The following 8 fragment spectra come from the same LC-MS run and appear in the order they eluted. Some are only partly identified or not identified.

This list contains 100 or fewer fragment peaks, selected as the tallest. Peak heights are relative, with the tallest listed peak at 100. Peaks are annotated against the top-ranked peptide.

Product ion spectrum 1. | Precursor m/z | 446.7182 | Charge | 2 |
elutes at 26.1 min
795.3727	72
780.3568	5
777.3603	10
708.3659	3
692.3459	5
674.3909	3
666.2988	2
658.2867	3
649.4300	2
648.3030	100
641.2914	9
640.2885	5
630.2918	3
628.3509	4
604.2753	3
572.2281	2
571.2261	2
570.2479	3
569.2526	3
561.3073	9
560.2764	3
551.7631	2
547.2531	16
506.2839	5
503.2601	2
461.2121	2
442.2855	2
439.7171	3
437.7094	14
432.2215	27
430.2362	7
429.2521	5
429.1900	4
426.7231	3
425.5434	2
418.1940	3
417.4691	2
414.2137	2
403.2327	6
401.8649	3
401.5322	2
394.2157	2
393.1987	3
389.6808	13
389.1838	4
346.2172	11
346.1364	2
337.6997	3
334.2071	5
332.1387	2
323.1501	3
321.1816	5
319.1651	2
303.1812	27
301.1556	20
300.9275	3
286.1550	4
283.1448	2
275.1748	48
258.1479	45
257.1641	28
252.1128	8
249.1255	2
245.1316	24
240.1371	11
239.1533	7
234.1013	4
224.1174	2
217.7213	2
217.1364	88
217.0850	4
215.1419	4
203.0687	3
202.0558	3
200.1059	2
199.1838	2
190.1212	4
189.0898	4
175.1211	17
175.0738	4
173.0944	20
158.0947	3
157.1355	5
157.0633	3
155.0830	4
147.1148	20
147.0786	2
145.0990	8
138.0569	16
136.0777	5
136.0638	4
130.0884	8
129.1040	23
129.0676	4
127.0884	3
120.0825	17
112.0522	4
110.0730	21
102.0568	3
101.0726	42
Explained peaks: 175.1211 [y1] | 303.1812 [y2] | 432.2215 [y3] | 547.2531 [y4] | 648.3030 [y5] | 795.3727 [y6] | 245.1316 [b2] | 461.2121 [b4] | 158.0947 [y1-NH3] | 286.1550 [y2-NH3] | 414.2137 [y3-H2O] | 630.2918 [y5-H2O] | 777.3603 [y6-H2O] | 389.1838 [y6-H2O++] | 389.6808 [y6-NH3++] | 217.1364 [a2] | 437.7094 [prec-H2O++] | 189.0898 [int TD-CO] | 217.0850 [int TD] | 249.1255 [int FT] | 101.0726 [Q immonium] | 102.0568 [E immonium] | 120.0825 [F immonium]
Best hit: PFTDEQR
Confidence: confident
Precursor mass error: +14.8 ppm
Observed mass: 891.422 Da
Residues the ladder does not order: none

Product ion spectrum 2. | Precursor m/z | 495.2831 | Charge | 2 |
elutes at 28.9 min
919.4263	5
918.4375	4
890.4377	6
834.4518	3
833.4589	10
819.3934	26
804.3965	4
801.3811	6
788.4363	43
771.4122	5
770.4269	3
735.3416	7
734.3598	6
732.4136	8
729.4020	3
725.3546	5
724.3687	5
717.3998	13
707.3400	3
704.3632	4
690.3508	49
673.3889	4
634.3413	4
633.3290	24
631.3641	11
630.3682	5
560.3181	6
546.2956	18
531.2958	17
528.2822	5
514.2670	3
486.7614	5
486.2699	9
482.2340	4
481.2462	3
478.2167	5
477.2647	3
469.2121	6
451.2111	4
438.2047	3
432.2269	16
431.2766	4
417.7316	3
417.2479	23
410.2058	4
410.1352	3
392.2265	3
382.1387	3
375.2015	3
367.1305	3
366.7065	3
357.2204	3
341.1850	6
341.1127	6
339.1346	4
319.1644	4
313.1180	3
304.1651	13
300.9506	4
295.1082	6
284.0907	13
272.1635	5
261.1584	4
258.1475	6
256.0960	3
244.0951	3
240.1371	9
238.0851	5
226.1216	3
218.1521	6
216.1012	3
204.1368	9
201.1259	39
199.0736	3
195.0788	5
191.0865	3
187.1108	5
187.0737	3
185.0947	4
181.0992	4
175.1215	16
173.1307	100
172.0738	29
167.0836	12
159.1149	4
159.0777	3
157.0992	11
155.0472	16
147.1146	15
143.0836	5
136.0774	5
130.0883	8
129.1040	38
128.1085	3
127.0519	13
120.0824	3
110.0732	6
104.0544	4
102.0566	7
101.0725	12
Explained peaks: 147.1146 [y1] | 261.1584 [y2] | 375.2015 [y3] | 432.2269 [y4] | 531.2958 [y5] | 630.3682 [y6] | 717.3998 [y7] | 788.4363 [y8] | 201.1259 [b2] | 272.1635 [b3] | 129.1040 [y1-H2O] | 130.0883 [y1-NH3] | 514.2670 [y5-NH3] | 770.4269 [y8-H2O] | 771.4122 [y8-NH3] | 341.1850 [b4-H2O] | 173.1307 [a2] | 486.2699 [prec-NH3++] | 240.1371 [int VAS-H2O] | 258.1475 [int VAS] | 357.2204 [int VASV]
Best hit: TVASVVGNNK with an M+1 precursor
Confidence: confident
Protein match: C40 family peptidase (KII88_08905, A0AB35G0Z2)
Observed mass: 988.552 Da (M+1 peak)
Residues the ladder does not order: T1-V2

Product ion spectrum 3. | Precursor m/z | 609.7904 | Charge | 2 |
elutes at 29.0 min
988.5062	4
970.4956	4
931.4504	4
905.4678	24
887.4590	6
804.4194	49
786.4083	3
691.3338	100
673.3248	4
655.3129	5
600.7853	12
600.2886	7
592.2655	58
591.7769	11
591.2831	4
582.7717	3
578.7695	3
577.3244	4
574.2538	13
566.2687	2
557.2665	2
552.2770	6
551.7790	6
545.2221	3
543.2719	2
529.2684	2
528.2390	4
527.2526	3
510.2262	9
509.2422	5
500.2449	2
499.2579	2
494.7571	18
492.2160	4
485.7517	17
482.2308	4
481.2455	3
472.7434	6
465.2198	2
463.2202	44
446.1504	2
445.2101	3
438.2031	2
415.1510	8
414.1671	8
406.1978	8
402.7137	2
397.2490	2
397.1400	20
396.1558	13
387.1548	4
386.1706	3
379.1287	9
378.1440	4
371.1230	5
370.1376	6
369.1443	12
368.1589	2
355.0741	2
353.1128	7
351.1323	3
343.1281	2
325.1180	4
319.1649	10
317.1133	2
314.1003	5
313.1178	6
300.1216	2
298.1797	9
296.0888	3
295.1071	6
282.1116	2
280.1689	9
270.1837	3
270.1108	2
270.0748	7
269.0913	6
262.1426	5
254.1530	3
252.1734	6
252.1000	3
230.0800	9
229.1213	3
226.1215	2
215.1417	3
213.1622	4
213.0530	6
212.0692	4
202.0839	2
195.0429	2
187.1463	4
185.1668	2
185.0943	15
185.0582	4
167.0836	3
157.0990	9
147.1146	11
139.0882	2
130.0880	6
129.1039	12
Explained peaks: 147.1146 [y1] | 262.1426 [y2] | 319.1649 [y3] | 406.1978 [y4] | 463.2202 [y5] | 592.2655 [y6] | 691.3338 [y7] | 804.4194 [y8] | 402.7137 [y8++] | 905.4678 [y9] | 213.0530 [b2] | 314.1003 [b3] | 415.1510 [b4] | 528.2390 [b5] | 129.1039 [y1-H2O] | 130.0880 [y1-NH3] | 445.2101 [y5-H2O] | 574.2538 [y6-H2O] | 673.3248 [y7-H2O] | 786.4083 [y8-H2O] | 887.4590 [y9-H2O] | 988.5062 [y10-H2O] | 494.7571 [y10-H2O++] | 195.0429 [b2-H2O] | 296.0888 [b3-H2O] | 397.1400 [b4-H2O] | 510.2262 [b5-H2O] | 185.0582 [a2] | 387.1548 [a4] | 500.2449 [a5] | 600.7853 [prec-H2O++] | 185.1668 [int IV-CO] | 187.1463 [int TI-CO] | 202.0839 [int GSG] | 213.1622 [int IV] | 215.1417 [int TI] | 229.1213 [int VE] | 282.1116 [int N(-17.03)TT-H2O] | 300.1216 [int N(-17.03)TT] | 317.1133 [int GSGD]
Best hit: DN(-17.03)TTIVEGSGDK
Confidence: possible
Observed mass: 1217.566 Da

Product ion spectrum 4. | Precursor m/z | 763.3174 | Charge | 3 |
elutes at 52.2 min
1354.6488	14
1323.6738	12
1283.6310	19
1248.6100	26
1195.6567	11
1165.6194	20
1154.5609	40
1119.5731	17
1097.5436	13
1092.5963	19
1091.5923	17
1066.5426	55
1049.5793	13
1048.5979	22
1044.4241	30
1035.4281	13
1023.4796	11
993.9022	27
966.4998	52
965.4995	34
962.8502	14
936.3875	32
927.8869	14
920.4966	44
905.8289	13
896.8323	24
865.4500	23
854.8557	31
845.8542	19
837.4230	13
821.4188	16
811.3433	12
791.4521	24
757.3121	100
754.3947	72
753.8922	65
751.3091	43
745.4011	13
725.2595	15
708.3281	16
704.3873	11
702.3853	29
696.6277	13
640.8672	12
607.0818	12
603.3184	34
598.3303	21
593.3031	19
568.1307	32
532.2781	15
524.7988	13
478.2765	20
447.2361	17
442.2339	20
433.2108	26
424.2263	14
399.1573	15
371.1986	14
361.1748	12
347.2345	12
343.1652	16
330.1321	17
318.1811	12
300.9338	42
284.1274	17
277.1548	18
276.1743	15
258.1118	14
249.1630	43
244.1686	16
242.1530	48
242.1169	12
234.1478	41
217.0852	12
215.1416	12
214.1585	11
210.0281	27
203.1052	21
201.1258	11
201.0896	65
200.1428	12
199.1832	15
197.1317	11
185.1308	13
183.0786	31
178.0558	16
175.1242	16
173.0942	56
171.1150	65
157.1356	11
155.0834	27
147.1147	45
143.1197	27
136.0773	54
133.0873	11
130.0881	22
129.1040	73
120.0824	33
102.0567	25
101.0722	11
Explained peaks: 147.1147 [y1] | 234.1478 [y2] | 347.2345 [y3] | 478.2765 [y4] | 593.3031 [y5] | 708.3281 [y6] | 821.4188 [y7] | 1023.4796 [y9] | 811.3433 [y15++] | 854.8557 [y16++] | 936.3875 [y17++] | 993.9022 [y18++] | 1044.4241 [y19++] | 696.6277 [y19+++] | 201.0896 [b2] | 129.1040 [y1-H2O] | 130.0881 [y1-NH3] | 845.8542 [y16-H2O++] | 927.8869 [y17-NH3++] | 1035.4281 [y19-H2O++] | 183.0786 [b2-H2O] | 284.1274 [b3-H2O] | 399.1573 [b4-H2O] | 102.0567 [a1] | 173.0942 [a2] | 757.3121 [prec-H2O+++] | 361.1748 [int SSSV] | 136.0773 [Y immonium]
Best hit: EATDYSSSVESASDIDDMLSK with a calcium ion in place of two protons (+37.947 Da); the site is not settled
Confidence: probable
Protein match: Decarboxylating 6-phosphogluconate dehydrogenase (gnd, A0AB35G114)
Observed mass: 2286.930 Da

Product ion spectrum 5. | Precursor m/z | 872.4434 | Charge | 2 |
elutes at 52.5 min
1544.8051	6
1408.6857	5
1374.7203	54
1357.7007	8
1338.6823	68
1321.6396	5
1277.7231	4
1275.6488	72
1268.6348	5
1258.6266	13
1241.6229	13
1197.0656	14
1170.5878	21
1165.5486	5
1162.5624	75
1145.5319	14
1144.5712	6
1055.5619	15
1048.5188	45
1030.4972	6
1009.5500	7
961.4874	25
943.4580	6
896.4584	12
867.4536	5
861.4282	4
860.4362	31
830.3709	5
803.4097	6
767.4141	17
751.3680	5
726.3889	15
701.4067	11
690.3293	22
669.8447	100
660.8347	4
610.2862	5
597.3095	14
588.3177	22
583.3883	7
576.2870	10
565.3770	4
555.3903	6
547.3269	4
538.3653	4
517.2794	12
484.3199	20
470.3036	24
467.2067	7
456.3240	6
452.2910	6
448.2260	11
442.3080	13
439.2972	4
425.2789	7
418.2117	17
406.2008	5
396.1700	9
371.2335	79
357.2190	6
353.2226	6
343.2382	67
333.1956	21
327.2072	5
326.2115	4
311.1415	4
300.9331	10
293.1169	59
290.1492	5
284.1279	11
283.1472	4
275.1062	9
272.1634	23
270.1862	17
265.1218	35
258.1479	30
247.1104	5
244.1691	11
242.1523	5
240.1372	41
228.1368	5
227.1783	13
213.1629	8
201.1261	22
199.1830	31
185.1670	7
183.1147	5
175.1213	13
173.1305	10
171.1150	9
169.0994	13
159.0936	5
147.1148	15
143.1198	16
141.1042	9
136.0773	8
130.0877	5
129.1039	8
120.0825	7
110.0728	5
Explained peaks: 175.1213 [y1] | 290.1492 [y2] | 418.2117 [y3] | 517.2794 [y4] | 588.3177 [y5] | 701.4067 [y6] | 1055.5619 [y10] | 1170.5878 [y11] | 1241.6229 [y12] | 1338.6823 [y13] | 669.8447 [y13++] | 726.3889 [y14++] | 293.1169 [b2] | 406.2008 [b3] | 660.8347 [y13-H2O++] | 275.1062 [b2-H2O] | 265.1218 [a2] | 284.1279 [int PAD] | 136.0773 [Y immonium]
Best hit: EYLPADGN(-17.03)SLLAVQDR
Confidence: likely
Observed mass: 1742.872 Da

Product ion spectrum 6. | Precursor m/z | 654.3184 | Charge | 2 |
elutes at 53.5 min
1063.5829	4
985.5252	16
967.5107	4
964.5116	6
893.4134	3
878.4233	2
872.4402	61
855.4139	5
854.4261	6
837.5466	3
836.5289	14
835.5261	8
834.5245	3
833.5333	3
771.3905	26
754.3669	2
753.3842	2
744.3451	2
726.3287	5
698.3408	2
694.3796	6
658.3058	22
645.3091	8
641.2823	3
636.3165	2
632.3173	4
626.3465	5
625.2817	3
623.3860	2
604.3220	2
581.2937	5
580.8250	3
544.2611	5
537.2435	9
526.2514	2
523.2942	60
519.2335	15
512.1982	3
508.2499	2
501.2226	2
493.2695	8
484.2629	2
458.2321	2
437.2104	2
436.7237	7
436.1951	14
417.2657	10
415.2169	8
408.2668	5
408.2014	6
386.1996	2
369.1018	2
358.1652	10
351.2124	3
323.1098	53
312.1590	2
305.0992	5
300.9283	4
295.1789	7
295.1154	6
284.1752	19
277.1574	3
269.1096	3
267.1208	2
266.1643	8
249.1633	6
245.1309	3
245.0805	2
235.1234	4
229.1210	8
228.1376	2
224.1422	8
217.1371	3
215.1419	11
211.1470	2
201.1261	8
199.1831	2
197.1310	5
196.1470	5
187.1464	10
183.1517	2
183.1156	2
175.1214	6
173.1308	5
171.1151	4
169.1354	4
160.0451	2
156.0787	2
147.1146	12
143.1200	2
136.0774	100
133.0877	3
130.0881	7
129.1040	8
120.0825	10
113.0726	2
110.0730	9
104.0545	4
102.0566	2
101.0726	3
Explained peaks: 147.1146 [y1] | 284.1752 [y2] | 415.2169 [y3] | 544.2611 [y4] | 658.3058 [y5] | 771.3905 [y6] | 386.1996 [y6++] | 872.4402 [y7] | 436.7237 [y7++] | 985.5252 [y8] | 493.2695 [y8++] | 160.0451 [b1] | 323.1098 [b2] | 436.1951 [b3] | 537.2435 [b4] | 893.4134 [b7] | 129.1040 [y1-H2O] | 130.0881 [y1-NH3] | 266.1643 [y2-H2O] | 526.2514 [y4-H2O] | 641.2823 [y5-NH3] | 753.3842 [y6-H2O] | 754.3669 [y6-NH3] | 854.4261 [y7-H2O] | 855.4139 [y7-NH3] | 967.5107 [y8-H2O] | 484.2629 [y8-H2O++] | 305.0992 [b2-H2O] | 519.2335 [b4-H2O] | 632.3173 [b5-H2O] | 295.1154 [a2] | 408.2014 [a3] | 645.3091 [prec-H2O++] | 187.1464 [int LT-CO] | 197.1310 [int LT-H2O] | 215.1419 [int LT] | 228.1376 [int LN] | 249.1633 [int YL-CO] | 269.1096 [int MH] | 277.1574 [int YL] | 458.2321 [int TLNE] | 512.1982 [int NEMH] | 102.0566 [E immonium] | 104.0545 [M immonium] | 110.0730 [H immonium] | 136.0774 [Y immonium]
Best hit: (+27.99)-MYLTLNEMHK
Confidence: probable
Precursor mass error: +13.2 ppm
Observed mass: 1306.622 Da
Residues the ladder does not order: none

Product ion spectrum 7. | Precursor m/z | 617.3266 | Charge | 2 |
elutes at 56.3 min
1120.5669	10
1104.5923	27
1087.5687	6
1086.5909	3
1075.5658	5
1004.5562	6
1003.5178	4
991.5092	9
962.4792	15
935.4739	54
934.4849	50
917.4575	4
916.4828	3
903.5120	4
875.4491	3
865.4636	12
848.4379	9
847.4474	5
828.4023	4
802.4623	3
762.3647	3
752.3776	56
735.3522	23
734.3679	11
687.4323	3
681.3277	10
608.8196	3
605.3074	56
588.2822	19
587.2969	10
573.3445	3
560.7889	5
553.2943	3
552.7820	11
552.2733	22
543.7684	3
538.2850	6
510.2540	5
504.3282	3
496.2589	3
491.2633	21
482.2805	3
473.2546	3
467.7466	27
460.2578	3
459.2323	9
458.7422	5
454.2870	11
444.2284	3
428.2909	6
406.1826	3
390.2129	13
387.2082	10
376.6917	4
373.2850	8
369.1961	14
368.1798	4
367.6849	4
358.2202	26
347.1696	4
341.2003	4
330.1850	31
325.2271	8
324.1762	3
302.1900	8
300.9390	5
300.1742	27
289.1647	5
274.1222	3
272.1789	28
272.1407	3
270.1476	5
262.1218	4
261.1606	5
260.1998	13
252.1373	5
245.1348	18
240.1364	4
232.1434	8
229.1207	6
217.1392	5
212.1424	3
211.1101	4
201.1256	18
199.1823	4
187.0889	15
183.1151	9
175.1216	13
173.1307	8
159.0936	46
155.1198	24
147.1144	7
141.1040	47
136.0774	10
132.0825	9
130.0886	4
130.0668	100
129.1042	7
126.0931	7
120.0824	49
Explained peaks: 175.1216 [y1] | 289.1647 [y2] | 390.2129 [y3] | 491.2633 [y4] | 605.3074 [y5] | 752.3776 [y6] | 376.6917 [y6++] | 865.4636 [y7] | 934.4849 [y8] | 467.7466 [y8++] | 1120.5669 [y9] | 560.7889 [y9++] | 300.1742 [b2] | 369.1961 [b3] | 482.2805 [b4] | 272.1407 [y2-NH3] | 473.2546 [y4-H2O] | 587.2969 [y5-H2O] | 588.2822 [y5-NH3] | 734.3679 [y6-H2O] | 735.3522 [y6-NH3] | 367.6849 [y6-H2O++] | 368.1798 [y6-NH3++] | 847.4474 [y7-H2O] | 848.4379 [y7-NH3] | 916.4828 [y8-H2O] | 917.4575 [y8-NH3] | 458.7422 [y8-H2O++] | 459.2323 [y8-NH3++] | 552.2733 [y9-NH3++] | 272.1789 [a2] | 341.2003 [a3] | 454.2870 [a4] | 608.8196 [prec-NH3++] | 155.1198 [int S(-18.01)L-CO] | 183.1151 [int S(-18.01)L] | 261.1606 [int LF] | 262.1218 [int FN] | 330.1850 [int S(-18.01)LF] | 444.2284 [int S(-18.01)LFN] | 120.0824 [F immonium] | 159.0936 [W immonium]
Best hit: LWS(-18.01)LFNTTNR
Confidence: probable
Precursor mass error: +6.8 ppm
Observed mass: 1232.639 Da
Residues the ladder does not order: none

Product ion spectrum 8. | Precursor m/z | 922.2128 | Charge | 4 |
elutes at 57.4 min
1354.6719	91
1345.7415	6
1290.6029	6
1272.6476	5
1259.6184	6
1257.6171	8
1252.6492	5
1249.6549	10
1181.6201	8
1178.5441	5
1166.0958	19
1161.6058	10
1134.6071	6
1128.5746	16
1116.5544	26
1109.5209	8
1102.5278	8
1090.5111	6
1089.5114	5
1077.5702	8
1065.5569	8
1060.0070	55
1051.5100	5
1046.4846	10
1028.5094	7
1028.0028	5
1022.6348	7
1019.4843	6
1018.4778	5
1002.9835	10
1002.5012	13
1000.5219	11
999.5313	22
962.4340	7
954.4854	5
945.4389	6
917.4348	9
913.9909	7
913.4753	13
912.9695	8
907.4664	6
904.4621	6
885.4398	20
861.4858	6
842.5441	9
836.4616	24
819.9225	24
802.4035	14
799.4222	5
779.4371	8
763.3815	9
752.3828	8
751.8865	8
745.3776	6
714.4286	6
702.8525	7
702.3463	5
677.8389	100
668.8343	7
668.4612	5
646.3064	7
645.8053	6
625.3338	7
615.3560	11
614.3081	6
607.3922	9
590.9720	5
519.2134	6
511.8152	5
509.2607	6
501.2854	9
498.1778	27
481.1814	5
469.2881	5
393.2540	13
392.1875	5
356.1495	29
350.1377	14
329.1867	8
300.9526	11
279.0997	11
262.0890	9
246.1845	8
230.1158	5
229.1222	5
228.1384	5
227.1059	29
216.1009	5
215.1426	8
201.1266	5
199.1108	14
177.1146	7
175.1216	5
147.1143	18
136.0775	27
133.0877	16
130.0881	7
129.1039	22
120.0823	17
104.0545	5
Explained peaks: 147.1143 [y1] | 246.1845 [y2] | 393.2540 [y3] | 607.3922 [y5] | 779.4371 [y7] | 836.4616 [y8] | 999.5313 [y9] | 1128.5746 [y10] | 1257.6171 [y11] | 1354.6719 [y12] | 677.8389 [y12++] | 229.1222 [b2] | 763.3815 [b14++] | 509.2607 [b14+++] | 819.9225 [b15++] | 885.4398 [b16++] | 614.3081 [b17+++] | 1002.5012 [b18++] | 1060.0070 [b19++] | 1116.5544 [b20++] | 1166.0958 [b21++] | 129.1039 [y1-H2O] | 130.0881 [y1-NH3] | 668.8343 [y12-H2O++] | 1051.5100 [b19-NH3++] | 201.1266 [a2] | 199.1108 [int PE-CO] | 215.1426 [int TI] | 227.1059 [int PE] | 262.0890 [int M(+15.99)N] | 279.0997 [int YD] | 350.1377 [int AYD] | 356.1495 [int PEE] | 392.1875 [int YDL] | 481.1814 [int MAYD] | 519.2134 [int PEEY] | 104.0545 [M immonium] | 120.0823 [F immonium] | 136.0775 [Y immonium]
Best hit: IDKPGAKPDDVM(+15.99)NQLMAYDLVPEEYGGDTIFVK with an M+1 precursor
Confidence: likely
Other candidates: IDKP(+15.99)GAKPDDVMNQLMAYDLVPEEYGGDTIFVK with an M+1 precursor - unlikely
The doubt is over which residue is modified.
Observed mass: 3684.822 Da (M+1 peak)

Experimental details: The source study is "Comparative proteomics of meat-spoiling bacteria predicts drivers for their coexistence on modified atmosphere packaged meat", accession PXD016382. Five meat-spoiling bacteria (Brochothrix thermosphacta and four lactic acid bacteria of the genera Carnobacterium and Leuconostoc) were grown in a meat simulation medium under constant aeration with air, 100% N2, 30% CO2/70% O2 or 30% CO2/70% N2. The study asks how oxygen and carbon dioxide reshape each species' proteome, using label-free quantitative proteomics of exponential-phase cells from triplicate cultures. Sample details: material: bacterial cells; medium: meat simulation medium; time: exponential growth phase. Digestion enzyme: trypsin. Peptides were fragmented with HCD and the spectra were recorded on Q Exactive HF-X.